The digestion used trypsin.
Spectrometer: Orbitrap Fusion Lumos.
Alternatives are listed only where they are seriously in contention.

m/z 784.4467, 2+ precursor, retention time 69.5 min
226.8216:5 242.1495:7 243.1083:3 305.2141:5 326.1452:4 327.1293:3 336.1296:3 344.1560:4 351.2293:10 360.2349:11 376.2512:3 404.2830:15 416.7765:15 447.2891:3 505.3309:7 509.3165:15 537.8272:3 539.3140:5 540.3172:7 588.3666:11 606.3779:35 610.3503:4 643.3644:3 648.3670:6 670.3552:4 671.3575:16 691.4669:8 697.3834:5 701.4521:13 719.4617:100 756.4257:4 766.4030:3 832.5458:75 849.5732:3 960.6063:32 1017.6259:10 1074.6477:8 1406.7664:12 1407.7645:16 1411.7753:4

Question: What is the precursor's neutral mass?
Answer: The value is 1566.879 Da, the product of (m/z − 1.00728) and 2.

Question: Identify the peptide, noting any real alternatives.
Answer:
* (+304.21)-VTTIIQGGTSSVT (99%)

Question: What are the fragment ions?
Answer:
242.1495: IQ internal
243.1083: QGG internal
305.2141: cleaved tag
344.1560: QGGT internal
404.2830: b1
505.3309: b2
588.3666: b3-H2O
606.3779: b3
691.4669: a4
701.4521: b4-H2O
719.4617: b4
832.5458: b5
960.6063: b6
1017.6259: b7
1074.6477: b8

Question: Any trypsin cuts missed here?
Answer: No site was missed.

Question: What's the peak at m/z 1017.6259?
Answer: The ion b7 accounts for m/z 1017.6259: the first 7 residues (VTTIIQG), charge 1+.

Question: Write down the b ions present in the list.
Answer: b1, b2, b3, b4, b5, b6, b7 and b8.